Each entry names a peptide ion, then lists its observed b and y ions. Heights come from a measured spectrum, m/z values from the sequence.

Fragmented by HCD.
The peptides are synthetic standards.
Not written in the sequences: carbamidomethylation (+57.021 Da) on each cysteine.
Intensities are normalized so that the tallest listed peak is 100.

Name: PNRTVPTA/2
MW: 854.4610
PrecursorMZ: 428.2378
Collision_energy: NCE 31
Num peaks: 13
191.1026 11 y(2)+
212.1030 2 b(2)+
235.1295 6 b(4)++
284.6637 14 b(5)++
288.1554 36 y(3)+
333.1901 24 b(6)++
368.2041 8 b(3)+
383.7140 2 b(7)++
469.2518 32 b(4)+
568.3202 100 b(5)+
644.3726 3 y(6)+
758.4155 14 y(7)+
766.4206 5 b(7)+

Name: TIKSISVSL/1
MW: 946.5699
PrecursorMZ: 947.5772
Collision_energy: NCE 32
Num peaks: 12
132.1019 2 y(1)+
215.1390 20 b(2)+
219.1339 11 y(2)+
318.2024 4 y(3)+
343.2340 33 b(3)+
405.2344 5 y(4)+
430.2660 100 b(4)+
543.3501 36 b(5)+
605.3505 5 y(6)+
630.3821 38 b(6)+
729.4505 50 b(7)+
733.4454 60 y(7)+

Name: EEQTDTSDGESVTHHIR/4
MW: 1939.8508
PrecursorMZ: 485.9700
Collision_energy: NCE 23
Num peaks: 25
175.1190 2 y(1)+
259.0925 2 b(2)+
288.2030 3 y(2)+
332.1879 3 y(5)++
345.8492 5 y(9)+++
381.7221 4 y(6)++
384.1915 8 y(10)+++
387.1510 11 b(3)+
413.2022 12 y(11)+++
425.2381 34 y(7)++
446.8847 7 y(12)+++
488.1987 4 b(4)+
489.7594 11 y(8)++
518.2701 76 y(9)++
518.9096 4 y(14)+++
561.5958 2 y(15)+++
562.3209 3 y(4)+
575.7836 100 y(10)++
603.2256 12 b(5)+
619.2996 60 y(11)++
663.3685 6 y(5)+
669.8235 16 y(12)++
704.2733 8 b(6)+
727.3369 2 y(13)++
849.4689 2 y(7)+

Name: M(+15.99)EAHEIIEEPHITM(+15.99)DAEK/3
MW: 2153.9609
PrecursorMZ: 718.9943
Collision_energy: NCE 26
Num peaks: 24
147.1128 100 y(1)+
277.0853 53 b(2)+
347.1925 12 y(3)+
348.1224 12 b(3)+
480.7264 35 y(8)++
529.2527 82 y(9)++
593.7740 12 y(10)++
614.2239 6 b(5)+
666.7981 18 b(11)++
710.3026 24 y(6)+
727.3079 6 b(6)+
823.3866 18 y(7)+
835.9008 12 y(14)++
840.3920 12 b(7)+
904.4302 59 y(15)++
904.8951 24 b(15)++
939.9487 82 y(16)++
940.4137 18 b(16)++
960.4455 76 y(8)+
969.4346 12 b(8)+
1004.9350 18 b(17)++
1057.4983 12 y(9)+
1098.4772 24 b(9)+
1315.5835 29 y(11)+

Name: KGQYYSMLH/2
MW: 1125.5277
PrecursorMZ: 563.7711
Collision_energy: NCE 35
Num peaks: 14
156.0768 100 y(1)+
186.1237 3 b(2)+
269.1608 17 y(2)+
314.1823 4 b(3)+
400.2013 4 y(3)+
477.2456 3 b(4)+
487.2333 8 y(4)+
640.3090 2 b(5)+
650.2966 8 y(5)+
727.3409 5 b(6)+
813.3600 8 y(6)+
858.3815 9 b(7)+
971.4655 8 b(8)+
998.4400 8 y(8)+

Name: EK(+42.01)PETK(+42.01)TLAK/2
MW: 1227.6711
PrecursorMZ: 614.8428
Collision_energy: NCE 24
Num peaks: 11
147.1128 2 y(1)+
218.1499 4 y(2)+
300.1554 30 b(2)+
331.2340 2 y(3)+
432.2816 3 y(4)+
465.2687 54 y(8)++
550.3215 3 y(9)++
602.3872 3 y(5)+
703.4349 5 y(6)+
832.4775 3 y(7)+
929.5302 100 y(8)+